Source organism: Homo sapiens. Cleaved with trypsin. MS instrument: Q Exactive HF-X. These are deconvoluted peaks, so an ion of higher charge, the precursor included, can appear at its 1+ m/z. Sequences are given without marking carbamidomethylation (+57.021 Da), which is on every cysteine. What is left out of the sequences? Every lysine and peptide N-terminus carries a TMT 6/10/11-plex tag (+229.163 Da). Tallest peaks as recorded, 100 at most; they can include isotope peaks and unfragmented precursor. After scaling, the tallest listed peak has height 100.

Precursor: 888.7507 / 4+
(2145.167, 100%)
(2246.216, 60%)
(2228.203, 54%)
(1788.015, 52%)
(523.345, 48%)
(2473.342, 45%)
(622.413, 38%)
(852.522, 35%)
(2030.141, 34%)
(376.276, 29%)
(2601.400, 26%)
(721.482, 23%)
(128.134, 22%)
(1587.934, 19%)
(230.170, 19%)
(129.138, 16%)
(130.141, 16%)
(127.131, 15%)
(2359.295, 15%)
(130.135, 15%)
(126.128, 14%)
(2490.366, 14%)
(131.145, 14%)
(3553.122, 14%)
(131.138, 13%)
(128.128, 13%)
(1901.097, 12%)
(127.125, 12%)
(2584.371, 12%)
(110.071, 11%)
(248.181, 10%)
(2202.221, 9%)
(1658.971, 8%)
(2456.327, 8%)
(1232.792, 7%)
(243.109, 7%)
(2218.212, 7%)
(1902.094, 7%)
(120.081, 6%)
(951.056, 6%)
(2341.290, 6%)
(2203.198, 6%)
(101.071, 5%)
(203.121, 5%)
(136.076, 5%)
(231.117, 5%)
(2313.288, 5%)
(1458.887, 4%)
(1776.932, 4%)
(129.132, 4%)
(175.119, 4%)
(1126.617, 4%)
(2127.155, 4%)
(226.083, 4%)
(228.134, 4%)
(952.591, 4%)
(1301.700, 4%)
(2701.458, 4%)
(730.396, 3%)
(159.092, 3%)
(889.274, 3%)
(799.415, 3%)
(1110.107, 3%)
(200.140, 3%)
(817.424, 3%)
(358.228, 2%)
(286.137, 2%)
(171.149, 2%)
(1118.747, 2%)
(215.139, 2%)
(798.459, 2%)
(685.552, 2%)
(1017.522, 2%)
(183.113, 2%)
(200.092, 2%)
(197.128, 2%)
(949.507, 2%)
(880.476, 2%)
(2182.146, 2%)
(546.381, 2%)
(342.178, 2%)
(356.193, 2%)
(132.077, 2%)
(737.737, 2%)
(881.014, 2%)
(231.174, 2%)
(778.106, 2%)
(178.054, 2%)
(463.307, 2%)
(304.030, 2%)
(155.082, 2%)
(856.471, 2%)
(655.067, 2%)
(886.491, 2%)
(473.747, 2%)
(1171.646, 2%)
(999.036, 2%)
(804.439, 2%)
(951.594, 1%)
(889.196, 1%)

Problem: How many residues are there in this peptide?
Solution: 23 residues in total.

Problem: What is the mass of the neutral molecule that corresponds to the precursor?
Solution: (m/z − 1.00728) × 4 = 3550.974 Da.

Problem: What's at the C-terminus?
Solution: Lysine, symbol K.

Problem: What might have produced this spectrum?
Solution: {"KSSKNPEEAELEDTLNQVMVVFK": "high, 99%"}

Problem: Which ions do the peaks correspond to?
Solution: b13 (2145.167); b14 (2246.216); b14-18 (2228.203); b10 (1788.015); y2 (523.345); b16 (2473.342); y3 (622.413); y5 (852.522); b12 (2030.141); y1 (376.276); b17 (2601.400); y4 (721.482); reporter ion (128.134); b8 (1587.934); whole tag (230.170); reporter ion (129.138); reporter ion (130.141); reporter ion (127.131); b15 (2359.295); reporter ion (130.135); reporter ion (126.128); reporter ion (131.145); reporter ion (131.138); reporter ion (128.128); b11 (1901.097); reporter ion (127.125); b17-17 (2584.371); b9 (1658.971); b16-17 (2456.327); b5 (1232.792); internal NQ (243.109); a14 (2218.212); b11 M+1 (1902.094); F immonium (120.081); b11^2+ (951.056); b15-18 (2341.290); Q immonium (101.071); internal VM-28 (203.121); internal VM (231.117); b7 (1458.887); reporter ion (129.132); b13-18 (2127.155); internal LN (228.134); internal LN-28 (200.140); b4 (1118.747); internal TL (215.139); internal TL-18 (197.128); internal NQV (342.178); internal LNQ (356.193); whole tag M+1 (231.174); b15-17^2+ (1171.646); y6 (951.594)